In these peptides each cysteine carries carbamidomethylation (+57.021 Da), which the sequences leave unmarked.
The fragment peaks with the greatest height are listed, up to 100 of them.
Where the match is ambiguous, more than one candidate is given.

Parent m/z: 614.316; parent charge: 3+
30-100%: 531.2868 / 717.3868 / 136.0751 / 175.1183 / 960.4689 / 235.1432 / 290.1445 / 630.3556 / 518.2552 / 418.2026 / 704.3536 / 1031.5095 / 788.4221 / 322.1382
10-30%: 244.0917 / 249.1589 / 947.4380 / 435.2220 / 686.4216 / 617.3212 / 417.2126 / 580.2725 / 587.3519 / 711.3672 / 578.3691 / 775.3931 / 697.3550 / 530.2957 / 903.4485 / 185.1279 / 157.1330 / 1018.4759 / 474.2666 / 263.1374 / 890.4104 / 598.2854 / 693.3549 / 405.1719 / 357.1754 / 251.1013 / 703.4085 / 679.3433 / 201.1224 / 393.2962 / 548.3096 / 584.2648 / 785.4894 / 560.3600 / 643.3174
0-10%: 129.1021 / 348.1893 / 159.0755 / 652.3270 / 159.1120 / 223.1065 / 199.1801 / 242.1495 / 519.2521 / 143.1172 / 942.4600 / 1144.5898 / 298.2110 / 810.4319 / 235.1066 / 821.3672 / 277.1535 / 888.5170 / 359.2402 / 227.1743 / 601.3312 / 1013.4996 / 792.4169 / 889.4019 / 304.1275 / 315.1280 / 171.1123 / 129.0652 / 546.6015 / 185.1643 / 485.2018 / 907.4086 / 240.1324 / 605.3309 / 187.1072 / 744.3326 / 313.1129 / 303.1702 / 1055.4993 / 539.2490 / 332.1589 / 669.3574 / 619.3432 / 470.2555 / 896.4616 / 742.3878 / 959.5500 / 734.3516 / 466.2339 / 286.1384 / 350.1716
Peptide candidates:
1. YVSYALLAGDASVLQDR (firm)
PTMs: none
Chemical formula: C82H129N21O27
Backbone bonds with an ion: 14 of 16
Precursor neutral mass: 1839.926 Da
Order taken from the database: Y1-V2, Y4-A5
Interpreted peaks:
129.0652	int(AG)
136.0751	imm. Y
157.1330	int(AL-CO)
159.0755	int(AS)
159.1120	int(VS-CO)
175.1183	y1
185.1279	int(AL)
187.1072	int(VS)
199.1801	int(LL-CO)
223.1065	int(SY-CO)
227.1743	int(LL)
235.1066	int(YA)
235.1432	a2
242.1495	int(LQ)
244.0917	int(QD)
251.1013	int(SY)
263.1374	b2
290.1445	y2
298.2110	int(ALL)
304.1275	int(SYA-H2O)
315.1280	int(AGDA)
322.1382	int(SYA)
332.1589	b3-H2O
348.1893	int(YAL)
350.1716	b3
357.1754	int(LQD)
418.2026	y3
435.2220	int(SYAL)
531.2868	y4
584.2648	b5
630.3556	y5
669.3574	a6
679.3433	b6-H2O
697.3550	b6
717.3868	y6
788.4221	y7
792.4169	b7-H2O
810.4319	b7
903.4485	y8
942.4600	y9-H2O
960.4689	y9
1013.4996	y10-H2O
1031.5095	y10
1144.5898	y11

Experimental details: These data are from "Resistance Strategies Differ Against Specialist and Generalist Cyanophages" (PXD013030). Sample conditions: organism: Synechococcus; treatment: cyanophage infection. Proteins were digested with trypsin. Spectra were acquired by HCD fragmentation; the instrument was Q Exactive.